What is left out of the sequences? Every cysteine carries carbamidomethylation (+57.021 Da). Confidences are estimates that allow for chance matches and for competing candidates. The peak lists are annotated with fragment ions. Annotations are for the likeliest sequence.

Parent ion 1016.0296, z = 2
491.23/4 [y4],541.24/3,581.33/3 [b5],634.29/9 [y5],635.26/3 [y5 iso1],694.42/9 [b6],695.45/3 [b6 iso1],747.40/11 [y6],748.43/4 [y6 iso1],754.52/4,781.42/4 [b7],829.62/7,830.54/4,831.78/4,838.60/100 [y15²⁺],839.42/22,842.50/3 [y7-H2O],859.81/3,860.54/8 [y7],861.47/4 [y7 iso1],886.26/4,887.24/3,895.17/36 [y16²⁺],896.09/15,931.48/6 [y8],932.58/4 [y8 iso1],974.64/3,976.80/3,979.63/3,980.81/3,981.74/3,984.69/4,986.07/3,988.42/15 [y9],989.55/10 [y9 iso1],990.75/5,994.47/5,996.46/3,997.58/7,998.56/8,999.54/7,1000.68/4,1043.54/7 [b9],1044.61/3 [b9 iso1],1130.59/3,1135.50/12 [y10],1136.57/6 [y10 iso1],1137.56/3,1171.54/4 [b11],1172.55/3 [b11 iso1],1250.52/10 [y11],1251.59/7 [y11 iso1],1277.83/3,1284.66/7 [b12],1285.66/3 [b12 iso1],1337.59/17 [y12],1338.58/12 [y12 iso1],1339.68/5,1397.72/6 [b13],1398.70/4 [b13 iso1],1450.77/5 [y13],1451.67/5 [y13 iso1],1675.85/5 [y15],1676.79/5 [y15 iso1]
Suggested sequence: LELPQLSDFGALLE[Methyl]EQSK
Estimated confidence: more likely than not, 80%
Could also be: LELPQLSDFGALLEE[Methyl]QSK (less likely, 10%)
The fragments leave the site open.
Measured neutral mass: 2030.045 Da

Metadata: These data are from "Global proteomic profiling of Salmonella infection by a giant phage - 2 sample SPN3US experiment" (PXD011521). Digested with trypsin. Recorded on LTQ Orbitrap Velos. The fragment scans are low resolution (about ±0.5 m/z).